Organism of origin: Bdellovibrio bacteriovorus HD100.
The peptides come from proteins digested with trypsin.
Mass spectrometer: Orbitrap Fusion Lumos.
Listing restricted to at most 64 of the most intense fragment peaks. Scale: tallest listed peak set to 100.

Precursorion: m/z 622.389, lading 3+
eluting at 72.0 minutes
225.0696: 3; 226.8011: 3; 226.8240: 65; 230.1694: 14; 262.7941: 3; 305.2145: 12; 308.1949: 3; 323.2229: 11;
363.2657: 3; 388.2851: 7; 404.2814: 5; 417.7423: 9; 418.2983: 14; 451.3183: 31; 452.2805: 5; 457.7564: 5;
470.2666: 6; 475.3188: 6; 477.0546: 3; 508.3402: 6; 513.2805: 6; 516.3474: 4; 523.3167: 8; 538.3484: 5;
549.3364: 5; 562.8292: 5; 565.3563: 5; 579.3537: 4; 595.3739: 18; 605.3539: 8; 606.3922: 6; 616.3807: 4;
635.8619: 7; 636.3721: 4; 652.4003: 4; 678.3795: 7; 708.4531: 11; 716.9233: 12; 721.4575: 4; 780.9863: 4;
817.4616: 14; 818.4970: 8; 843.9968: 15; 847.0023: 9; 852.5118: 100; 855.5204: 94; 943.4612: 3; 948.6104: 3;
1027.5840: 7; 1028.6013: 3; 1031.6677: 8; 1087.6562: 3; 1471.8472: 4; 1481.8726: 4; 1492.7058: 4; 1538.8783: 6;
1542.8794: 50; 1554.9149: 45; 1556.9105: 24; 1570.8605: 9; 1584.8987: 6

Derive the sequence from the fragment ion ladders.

With a charge of 3+, the precursor at m/z 622.389 amounts to 1864.145 Da as a neutral molecule.

y series, reading in from the C-terminus, initial value water plus a proton (19.018):
y1 451.3183: +432.3005 = K(+304.21)
y2 538.3484: +87.0301 = S
y3 595.3739: +57.0255 = G
y4 708.4531: +113.0792 = L/I
y ion 1031.6677: +323.2146 = an unresolved gap
From the last y ion to the intact peptide (MH+): 833.48 = an unresolved gap

b ions, from the N-terminus, starting at a proton (1.007):
b1 418.2983: +417.2910 = L/I with the terminal +304.21
b2 549.3364: +131.0381 = M
b3 678.3795: +129.0431 = E

From b 678.3795, y 1031.6677 and the neutral mass: 156.11 = R

The steps fix (tmtpro)-LMER<gap 323.2146>LGSK(tmtpro), where a mass stands for residues that they leave open. L = Leu or Ile.

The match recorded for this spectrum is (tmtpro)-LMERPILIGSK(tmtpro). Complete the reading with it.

PIL accounts for the 323.2146 gap (calc. 323.221).
Total: 1864.147 Da calculated, 1864.145 Da from the precursor.

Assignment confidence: very high, 99%
Annotation: 305.2145 -> whole tag | 417.7423 -> b4(2+) | 418.2983 -> b1 | 451.3183 -> y1 | 457.7564 -> b5-NH3(2+) | 516.3474 -> y7(2+) | 538.3484 -> y2 | 549.3364 -> b2 | 579.3537 -> b7(2+) | 595.3739 -> y3 | 616.3807 -> parent-H2O(3+) | 678.3795 -> b3 | 708.4531 -> y4 | 817.4616 -> b4-NH3 | 1027.5840 -> b6-NH3 | 1031.6677 -> y7